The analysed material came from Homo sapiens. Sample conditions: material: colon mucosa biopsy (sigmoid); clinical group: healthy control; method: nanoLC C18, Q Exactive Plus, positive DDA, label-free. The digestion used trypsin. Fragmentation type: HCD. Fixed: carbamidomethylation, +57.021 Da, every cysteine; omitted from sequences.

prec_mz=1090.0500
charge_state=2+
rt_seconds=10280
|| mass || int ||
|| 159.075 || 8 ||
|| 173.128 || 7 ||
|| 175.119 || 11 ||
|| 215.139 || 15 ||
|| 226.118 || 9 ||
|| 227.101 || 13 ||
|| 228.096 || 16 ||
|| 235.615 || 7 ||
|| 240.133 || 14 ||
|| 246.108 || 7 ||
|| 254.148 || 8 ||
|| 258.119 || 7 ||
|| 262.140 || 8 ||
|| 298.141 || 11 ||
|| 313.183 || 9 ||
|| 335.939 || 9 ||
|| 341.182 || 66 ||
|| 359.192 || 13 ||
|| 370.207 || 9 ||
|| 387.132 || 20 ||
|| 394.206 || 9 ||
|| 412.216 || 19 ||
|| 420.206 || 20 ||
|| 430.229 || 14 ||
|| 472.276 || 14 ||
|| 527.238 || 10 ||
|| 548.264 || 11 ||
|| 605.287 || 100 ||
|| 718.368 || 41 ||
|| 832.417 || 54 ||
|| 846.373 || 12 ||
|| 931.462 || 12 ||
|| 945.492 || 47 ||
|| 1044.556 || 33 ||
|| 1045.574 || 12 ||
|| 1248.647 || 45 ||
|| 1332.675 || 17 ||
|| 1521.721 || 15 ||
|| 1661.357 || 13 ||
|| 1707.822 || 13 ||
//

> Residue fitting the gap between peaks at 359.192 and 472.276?
The interval measures 113.084 and matches leucine or isoleucine (L/I), residue mass 113.084.

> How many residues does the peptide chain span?
The peptide is 22 residues long.

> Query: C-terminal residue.
Lysine (K).

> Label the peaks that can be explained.
262.140 → y2+
420.206 → y4+
548.264 → y5+
605.287 → y6+
718.368 → y7+
832.417 → y8+
945.492 → y9+
1044.556 → y10+
1248.647 → y12+
1707.822 → y17+
215.139 → b2+
359.192 → b4+
472.276 → b5+
254.148 → b3-H2O+
341.182 → b4-H2O+
159.075 → int TG
228.096 → int TGS-H2O
246.108 → int TGS

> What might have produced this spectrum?
* ITGSIADGTDGFVINLGQGTDK	0.99

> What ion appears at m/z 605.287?
That's y6+ at m/z 605.287, in other words the last 6 residues (GQGTDK), charge 1+.